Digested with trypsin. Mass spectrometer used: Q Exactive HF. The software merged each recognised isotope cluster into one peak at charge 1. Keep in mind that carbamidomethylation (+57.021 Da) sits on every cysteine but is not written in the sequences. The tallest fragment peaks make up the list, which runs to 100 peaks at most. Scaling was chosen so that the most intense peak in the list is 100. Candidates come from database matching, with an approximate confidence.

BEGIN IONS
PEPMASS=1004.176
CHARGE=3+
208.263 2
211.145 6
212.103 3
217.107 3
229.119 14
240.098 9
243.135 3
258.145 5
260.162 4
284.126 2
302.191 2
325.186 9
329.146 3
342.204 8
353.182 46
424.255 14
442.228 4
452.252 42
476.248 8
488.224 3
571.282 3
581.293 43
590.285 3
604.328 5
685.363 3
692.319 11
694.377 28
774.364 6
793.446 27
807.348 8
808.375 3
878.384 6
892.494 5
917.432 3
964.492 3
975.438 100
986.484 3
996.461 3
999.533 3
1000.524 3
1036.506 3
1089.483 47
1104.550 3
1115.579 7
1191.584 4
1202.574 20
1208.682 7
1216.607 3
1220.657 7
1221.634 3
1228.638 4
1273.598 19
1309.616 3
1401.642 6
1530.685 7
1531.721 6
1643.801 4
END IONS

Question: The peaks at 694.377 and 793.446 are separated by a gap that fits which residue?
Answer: The gap equals 99.069 and corresponds to valine (V), which has a residue mass of 99.068.

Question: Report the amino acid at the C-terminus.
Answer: Residue: arginine (R).

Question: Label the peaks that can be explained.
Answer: y4 = 476.25, y6 = 692.32, y7 = 807.35, y8 = 878.38, y9 = 975.44, y9^2+ = 488.22, y10 = 1089.48, y11 = 1202.57, y12 = 1273.60, y13 = 1401.64, y14 = 1530.69, y15 = 1643.80, b2 = 240.10, b3 = 353.18, b4 = 452.25, b5 = 581.29, b6 = 694.38, b7 = 793.45, b11 = 1220.66, y18-H2O^2+ = 986.48, a2 = 212.10, a3 = 325.19, a4 = 424.26, int(VE) = 229.12, int(EL) = 243.14, int(PAD) = 284.13, int(EQA) = 329.15, int(LVE) = 342.20, int(LEQA) = 442.23

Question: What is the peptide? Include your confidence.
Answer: [-17.0265]-QQLVELVVEQAFLEQALNPADTDSVDR (secure)